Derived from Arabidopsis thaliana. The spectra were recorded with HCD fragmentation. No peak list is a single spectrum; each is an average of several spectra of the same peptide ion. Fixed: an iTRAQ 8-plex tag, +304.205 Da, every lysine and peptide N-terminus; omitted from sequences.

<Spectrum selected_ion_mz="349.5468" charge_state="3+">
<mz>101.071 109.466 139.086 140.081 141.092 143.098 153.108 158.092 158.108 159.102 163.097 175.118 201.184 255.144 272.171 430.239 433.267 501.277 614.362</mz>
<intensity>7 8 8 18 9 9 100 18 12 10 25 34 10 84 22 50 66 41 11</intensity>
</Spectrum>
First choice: QIASAPR
Certainty: 0.99
Theoretical neutral mass: 1045.6187 Da
Cleavages seen: 5 of 6
From protein: Photosystem I iron-sulfur center (psaC, P62090)
Protein positions: 38-44
Order not shown by the fragments: S4-A5
Ions assigned: 175.118 y1, 272.171 y2, 430.239 y4, 501.277 y5, 614.362 y6, 433.267 b1, 158.092 y1-NH3, 255.144 y2-NH3, 101.071 immonium Q